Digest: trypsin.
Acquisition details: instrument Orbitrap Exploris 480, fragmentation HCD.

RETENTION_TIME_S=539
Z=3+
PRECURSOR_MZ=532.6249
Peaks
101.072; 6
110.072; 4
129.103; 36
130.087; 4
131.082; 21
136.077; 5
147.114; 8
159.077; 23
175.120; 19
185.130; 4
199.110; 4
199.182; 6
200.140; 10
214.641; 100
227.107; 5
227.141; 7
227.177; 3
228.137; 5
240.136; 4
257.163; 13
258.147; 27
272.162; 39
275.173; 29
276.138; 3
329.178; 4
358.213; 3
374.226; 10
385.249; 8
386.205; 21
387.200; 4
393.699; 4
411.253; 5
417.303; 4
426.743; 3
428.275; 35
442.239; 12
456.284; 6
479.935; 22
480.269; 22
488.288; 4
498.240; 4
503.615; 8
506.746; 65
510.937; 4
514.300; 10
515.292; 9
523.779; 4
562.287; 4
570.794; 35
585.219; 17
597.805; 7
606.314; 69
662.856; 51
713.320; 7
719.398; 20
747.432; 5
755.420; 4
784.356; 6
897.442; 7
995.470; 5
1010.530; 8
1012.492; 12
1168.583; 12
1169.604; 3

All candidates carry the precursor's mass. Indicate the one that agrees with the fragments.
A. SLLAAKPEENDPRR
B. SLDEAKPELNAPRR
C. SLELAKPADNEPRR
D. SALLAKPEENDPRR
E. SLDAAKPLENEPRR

Which one? D, SALLAKPEENDPRR. A count of matched b and y ions gives 12 for A, 4 for B, 5 for C, 16 for D and 5 for E.

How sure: secure
Peak labels: [(131.082, "a2"), (159.077, "b2"), (175.120, "y1"), (185.130, "internal-AL"), (199.182, "internal-LL-CO"), (200.140, "internal-AK"), (214.641, "y3^2"), (227.177, "internal-LL"), (272.162, "b3"), (329.178, "y5^2"), (385.249, "b4"), (393.699, "y6^2"), (411.253, "y3-NH3"), (428.275, "y3"), (442.239, "y11^3"), (456.284, "b5"), (479.935, "y12^3"), (480.269, "y12^3 M+1"), (503.615, "y13^3"), (506.746, "y8^2"), (562.287, "y9-NH3^2"), (570.794, "y9^2"), (585.219, "internal-PEEND"), (597.805, "y10-NH3^2"), (606.314, "y10^2"), (662.856, "y11^2"), (719.398, "y12^2"), (995.470, "y8-NH3"), (1012.492, "y8"), (1168.583, "b11")]